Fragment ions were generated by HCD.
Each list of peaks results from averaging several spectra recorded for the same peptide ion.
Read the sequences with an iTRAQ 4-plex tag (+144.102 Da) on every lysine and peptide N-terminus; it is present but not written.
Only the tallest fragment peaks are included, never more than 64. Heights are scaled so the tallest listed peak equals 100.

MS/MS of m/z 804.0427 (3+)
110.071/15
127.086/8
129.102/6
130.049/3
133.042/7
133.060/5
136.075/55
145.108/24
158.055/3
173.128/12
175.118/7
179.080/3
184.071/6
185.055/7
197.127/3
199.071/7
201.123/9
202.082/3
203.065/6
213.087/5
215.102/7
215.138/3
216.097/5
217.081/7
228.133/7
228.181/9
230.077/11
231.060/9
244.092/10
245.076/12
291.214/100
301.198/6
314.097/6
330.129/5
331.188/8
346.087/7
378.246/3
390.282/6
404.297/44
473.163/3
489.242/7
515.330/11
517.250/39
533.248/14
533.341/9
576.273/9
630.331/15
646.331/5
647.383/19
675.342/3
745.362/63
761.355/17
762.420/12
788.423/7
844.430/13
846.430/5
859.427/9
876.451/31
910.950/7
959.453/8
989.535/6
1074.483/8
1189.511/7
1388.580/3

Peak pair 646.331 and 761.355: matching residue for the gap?
The step is 115.024; aspartate (D) has residue mass 115.027 and matches it.

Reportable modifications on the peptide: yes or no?
Yes. Present: oxidation on W1.

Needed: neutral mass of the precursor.
From (m/z − 1.00728) × 3 we get 2409.106 Da.

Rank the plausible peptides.
W[Oxidation]ADIDVDDDESINDNEIK (confidence 99%)

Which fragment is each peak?
ion	m/z
intact tag	145.108
internal SI-CO	173.128
internal ES-H2O	199.071
internal SI	201.123
internal ND-CO	202.082
internal DD-CO	203.065
internal DV	215.102
internal NE-CO	216.097
internal ES	217.081
internal IN	228.133
internal ND	230.077
internal DD	231.060
internal NE	244.092
internal DE	245.076
y(1)	291.214
internal DVD	330.129
internal DDD	346.087
y(2)	404.297
internal NDNE	473.163
y(3)-H2O	515.330
b(3)	533.248
y(3)	533.341
b(4)	646.331
y(4)	647.383
b(5)	761.355
y(6)-NH3	859.427
y(6)	876.451
y(7)	989.535

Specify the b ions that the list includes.
b3, b4 and b5.

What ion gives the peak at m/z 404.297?
The ion observed at m/z 404.297 is y(2). It represents the last 2 residues (IK), charge 1+.

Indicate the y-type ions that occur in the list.
y1, y2, y3, y4, y6 and y7.